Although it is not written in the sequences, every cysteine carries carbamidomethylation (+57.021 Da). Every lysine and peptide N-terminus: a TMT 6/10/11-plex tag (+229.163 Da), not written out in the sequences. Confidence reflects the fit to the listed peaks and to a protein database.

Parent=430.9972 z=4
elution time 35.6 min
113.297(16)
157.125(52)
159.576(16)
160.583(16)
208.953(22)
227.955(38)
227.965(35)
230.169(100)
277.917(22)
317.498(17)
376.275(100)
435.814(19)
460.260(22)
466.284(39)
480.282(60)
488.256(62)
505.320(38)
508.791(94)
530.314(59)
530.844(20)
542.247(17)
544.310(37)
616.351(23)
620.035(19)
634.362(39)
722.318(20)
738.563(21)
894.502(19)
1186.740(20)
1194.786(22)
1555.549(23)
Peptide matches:
  EENKGAEEK (99%)
Chemical formula: C65[13C]12H128N15[15N]3O25
Calculated mass: 1719.9612 Da
Precursor mass error: -0.9 ppm
Share of listed intensity explained: 52%
Observed mass: 1719.960 Da
Order taken from the database: E1-E2, N3-K4
Marked peaks:
  230.169 tag ion
  376.275 y1
  508.791 b5^2+
  488.256 b2
  480.282 b4^2+
  634.362 y3
  505.320 y2
  544.310 b6^2+
  616.351 y3-18
  460.260 a2

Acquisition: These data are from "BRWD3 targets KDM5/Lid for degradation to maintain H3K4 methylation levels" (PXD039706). Sample: Drosophila melanogaster. Sample conditions: material: embryos; time: 18-24 h after egg laying; extract: anti-HA immunoprecipitation; mixed conditions: BRWD3-HA IP and Oregon-R control IP, 3 replicates each. Digestion of the proteins employed trypsin. Acquired on Orbitrap Fusion with HCD.